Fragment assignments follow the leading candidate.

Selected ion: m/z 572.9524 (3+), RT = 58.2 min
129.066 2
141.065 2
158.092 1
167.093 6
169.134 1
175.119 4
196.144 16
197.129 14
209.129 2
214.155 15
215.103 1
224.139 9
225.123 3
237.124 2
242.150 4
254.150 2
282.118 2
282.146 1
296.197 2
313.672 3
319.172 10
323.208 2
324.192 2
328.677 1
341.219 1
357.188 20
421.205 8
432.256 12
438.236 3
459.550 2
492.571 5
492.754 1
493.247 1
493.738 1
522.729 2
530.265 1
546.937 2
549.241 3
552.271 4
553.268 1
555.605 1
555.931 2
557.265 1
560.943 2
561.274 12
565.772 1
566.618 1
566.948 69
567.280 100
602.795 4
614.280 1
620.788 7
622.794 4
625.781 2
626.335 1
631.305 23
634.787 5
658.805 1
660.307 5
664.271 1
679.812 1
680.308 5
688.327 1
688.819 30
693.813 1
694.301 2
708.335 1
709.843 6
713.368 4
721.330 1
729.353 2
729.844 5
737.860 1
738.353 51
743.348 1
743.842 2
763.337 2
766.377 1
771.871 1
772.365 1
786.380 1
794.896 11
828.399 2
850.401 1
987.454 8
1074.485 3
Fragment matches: 175.119 is y1, 319.172 is y3, 432.256 is y4, 626.335 is y5, 313.672 is y5++, 713.368 is y6, 357.188 is y6++, 828.399 is y7, 492.754 is y8++, 631.305 is y10++, 688.819 is y11++, 459.550 is y11+++, 738.353 is y12++, 492.571 is y12+++, 794.896 is y13++, 530.265 is y13+++, 242.150 is b2, 341.219 is b3, 771.871 is b13++, 158.092 is y1-NH3, 565.772 is y9-NH3++, 622.794 is y10-NH3++, 679.812 is y11-H2O++, 680.308 is y11-NH3++, 729.353 is y12-H2O++, 729.844 is y12-NH3++, 786.380 is y13-NH3++, 224.139 is b2-H2O, 225.123 is b2-NH3, 323.208 is b3-H2O, 324.192 is b3-NH3, 438.236 is b4-H2O, 987.454 is b8-NH3, 493.738 is b8-H2O++, 1074.485 is b9-NH3, 634.787 is b10-NH3++, 214.155 is a2, 566.948 is precursor-H2O+++, 567.280 is precursor-NH3+++, 215.103 is internal VD, 282.118 is internal SH[Carbamidomethyl], 549.241 is internal DNYR
ID: QLVDNYRDSH[Carbamidomethyl]LGSR
Confidence in the match: fairly high
Modifications: carbamidomethylation on H10
Formula: C71H113N25O25
Intensity explained: 77%
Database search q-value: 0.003
Observed mass: 1715.835 Da

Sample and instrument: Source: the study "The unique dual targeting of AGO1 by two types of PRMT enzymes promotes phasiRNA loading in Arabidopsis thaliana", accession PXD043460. The sample was prepared from Arabidopsis thaliana. SDS-PAGE band excised, reduced (DTT), alkylated (iodoacetamide), in-gel trypsin digest; nanoLC C18 (Easy-nLC 1000) coupled to Q Exactive Plus, positive mode, DDA top10 HCD. Conditions of this sample: extract: in-gel trypsin digest. Proteins were cut into peptides with trypsin.